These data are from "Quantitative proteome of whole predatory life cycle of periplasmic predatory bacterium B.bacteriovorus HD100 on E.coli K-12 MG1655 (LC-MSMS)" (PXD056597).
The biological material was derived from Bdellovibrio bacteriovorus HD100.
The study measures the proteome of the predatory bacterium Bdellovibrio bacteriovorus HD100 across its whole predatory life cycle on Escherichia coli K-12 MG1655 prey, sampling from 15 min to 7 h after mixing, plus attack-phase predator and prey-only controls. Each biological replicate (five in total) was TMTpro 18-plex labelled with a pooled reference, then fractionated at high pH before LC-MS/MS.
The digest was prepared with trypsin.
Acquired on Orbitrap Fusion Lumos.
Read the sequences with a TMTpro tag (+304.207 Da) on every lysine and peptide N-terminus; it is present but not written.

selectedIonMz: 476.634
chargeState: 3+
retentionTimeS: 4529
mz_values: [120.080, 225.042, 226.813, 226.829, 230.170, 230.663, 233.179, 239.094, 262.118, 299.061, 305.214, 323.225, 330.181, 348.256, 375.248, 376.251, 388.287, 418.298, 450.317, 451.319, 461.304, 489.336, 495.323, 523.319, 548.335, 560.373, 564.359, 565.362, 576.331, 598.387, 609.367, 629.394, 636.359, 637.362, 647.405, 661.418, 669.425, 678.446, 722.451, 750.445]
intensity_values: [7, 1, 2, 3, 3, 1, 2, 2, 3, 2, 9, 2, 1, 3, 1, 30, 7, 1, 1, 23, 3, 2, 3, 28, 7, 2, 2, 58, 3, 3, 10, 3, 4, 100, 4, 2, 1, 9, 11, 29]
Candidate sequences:
1. AFNLLNK: 98%
Modified residues: only the fixed ones
Molecular formula: C54[13C]14H112N12[15N]4O16
Monoisotopic mass: 1426.8793 Da
Backbone bonds with an ion: 6 of 6
Protein match: Probable cytosol aminopeptidase (pepA, Q6MH10)
Position in protein: 2-8
Fragment matches:
637.36  b3
565.36  y2
376.25  b1
750.45  b4
523.32  b2
451.32  y1
722.45  a4
609.37  a3
678.45  y3
305.21  cleaved tag
548.34  y2-NH3
120.08  immonium F
348.26  a1
495.32  a2
262.12  FN internal
661.42  y3-NH3